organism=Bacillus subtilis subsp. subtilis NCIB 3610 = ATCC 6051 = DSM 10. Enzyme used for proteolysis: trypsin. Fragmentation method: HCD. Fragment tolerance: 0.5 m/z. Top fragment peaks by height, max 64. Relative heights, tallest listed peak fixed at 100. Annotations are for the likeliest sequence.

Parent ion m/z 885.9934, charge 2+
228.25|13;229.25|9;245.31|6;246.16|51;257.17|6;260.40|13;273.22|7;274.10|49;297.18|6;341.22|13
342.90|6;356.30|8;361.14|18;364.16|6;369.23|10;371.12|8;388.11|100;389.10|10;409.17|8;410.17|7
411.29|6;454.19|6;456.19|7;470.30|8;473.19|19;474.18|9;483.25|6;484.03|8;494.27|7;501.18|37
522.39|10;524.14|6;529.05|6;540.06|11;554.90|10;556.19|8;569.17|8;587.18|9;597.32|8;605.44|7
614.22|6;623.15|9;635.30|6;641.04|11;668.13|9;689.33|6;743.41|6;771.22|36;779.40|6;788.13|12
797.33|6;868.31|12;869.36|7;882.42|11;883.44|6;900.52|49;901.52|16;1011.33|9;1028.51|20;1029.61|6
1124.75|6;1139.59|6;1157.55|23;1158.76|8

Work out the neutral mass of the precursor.
Mass (neutral) 1769.972 Da, computed as (m/z − 1.00728) × 2.

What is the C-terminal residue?
K, lysine.

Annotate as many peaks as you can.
{"a2": 246.16, "b2": 274.10, "y3": 361.14, "b3-NH3": 371.12, "b3": 388.11, "b3 M+1": 389.10, "y4-H2O": 456.19, "a4": 473.19, "b4-H2O": 483.25, "b4-NH3": 484.03, "b4": 501.18, "b5-NH3": 597.32, "b5": 614.22, "y7": 689.33, "b6": 743.41, "y9-H2O": 882.42, "y9": 900.52, "y9 M+1": 901.52, "y10": 1028.51, "y10 M+1": 1029.61, "y11": 1157.55}

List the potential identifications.
C(cam)LNLLEKPNGGTITIK (confidence 99%)